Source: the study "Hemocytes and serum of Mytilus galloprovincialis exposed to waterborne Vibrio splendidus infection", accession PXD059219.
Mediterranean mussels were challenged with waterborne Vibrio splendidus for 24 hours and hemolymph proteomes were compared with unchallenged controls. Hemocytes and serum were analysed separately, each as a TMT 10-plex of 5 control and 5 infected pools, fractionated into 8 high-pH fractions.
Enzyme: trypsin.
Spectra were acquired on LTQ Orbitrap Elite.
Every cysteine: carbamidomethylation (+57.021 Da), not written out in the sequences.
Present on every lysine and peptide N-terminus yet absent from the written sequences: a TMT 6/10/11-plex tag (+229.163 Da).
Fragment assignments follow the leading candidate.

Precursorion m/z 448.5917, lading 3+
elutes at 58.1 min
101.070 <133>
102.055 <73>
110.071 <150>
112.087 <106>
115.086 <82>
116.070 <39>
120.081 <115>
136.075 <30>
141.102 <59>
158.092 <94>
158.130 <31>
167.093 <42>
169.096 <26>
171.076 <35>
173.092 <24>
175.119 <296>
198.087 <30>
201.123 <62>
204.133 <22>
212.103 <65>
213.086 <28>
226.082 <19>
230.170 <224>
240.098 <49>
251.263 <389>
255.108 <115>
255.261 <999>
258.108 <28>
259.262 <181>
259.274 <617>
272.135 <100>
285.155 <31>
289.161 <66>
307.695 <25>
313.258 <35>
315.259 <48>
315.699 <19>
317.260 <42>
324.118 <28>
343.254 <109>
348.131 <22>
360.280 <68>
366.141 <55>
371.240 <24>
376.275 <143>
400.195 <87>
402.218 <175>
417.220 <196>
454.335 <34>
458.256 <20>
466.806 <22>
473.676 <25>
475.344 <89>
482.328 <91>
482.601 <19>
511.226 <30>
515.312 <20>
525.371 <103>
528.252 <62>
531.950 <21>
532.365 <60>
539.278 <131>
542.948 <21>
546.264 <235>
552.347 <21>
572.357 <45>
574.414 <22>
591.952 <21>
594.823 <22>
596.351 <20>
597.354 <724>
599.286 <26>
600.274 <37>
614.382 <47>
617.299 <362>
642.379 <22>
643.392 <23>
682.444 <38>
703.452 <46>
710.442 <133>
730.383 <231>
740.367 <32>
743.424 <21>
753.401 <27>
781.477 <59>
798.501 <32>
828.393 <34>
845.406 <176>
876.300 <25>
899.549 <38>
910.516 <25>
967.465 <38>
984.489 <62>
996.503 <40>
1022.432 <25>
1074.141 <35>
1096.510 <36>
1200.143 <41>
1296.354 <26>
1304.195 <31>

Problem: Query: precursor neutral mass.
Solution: Taking the proton mass 1.00728 off the m/z and then multiplying by 3 gives 1342.753 Da.

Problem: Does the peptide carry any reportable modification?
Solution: No, there is none to report.

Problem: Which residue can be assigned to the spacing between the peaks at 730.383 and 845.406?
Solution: The gap amounts to 115.023; the matching residue is aspartate (D) at residue mass 115.027.

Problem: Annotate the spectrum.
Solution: 175.119 -> y1 | 289.161 -> y2 | 417.220 -> y3 | 546.264 -> y4 | 617.299 -> y5 | 730.383 -> y6 | 845.406 -> y7 | 343.254 -> b1 | 614.382 -> b3 | 307.695 -> b3++ | 798.501 -> b5 | 158.092 -> y1-NH3 | 272.135 -> y2-NH3 | 400.195 -> y3-NH3 | 528.252 -> y4-H2O | 599.286 -> y5-H2O | 600.274 -> y5-NH3 | 984.489 -> y8-NH3 | 482.328 -> b2-NH3 | 597.354 -> b3-NH3 | 710.442 -> b4-NH3 | 781.477 -> b5-NH3 | 910.516 -> b6-NH3 | 315.259 -> a1 | 101.070 -> imm(Q) | 102.055 -> imm(E) | 112.087 -> imm(R-NH3) | 230.170 -> tag ion

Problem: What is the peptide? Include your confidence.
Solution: LRDLAEQNR
Estimated probability: 0.99
Next best: none in contention

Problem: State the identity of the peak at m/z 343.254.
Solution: m/z 343.254 is identified as b1, representing the first residue (L), charge 1+.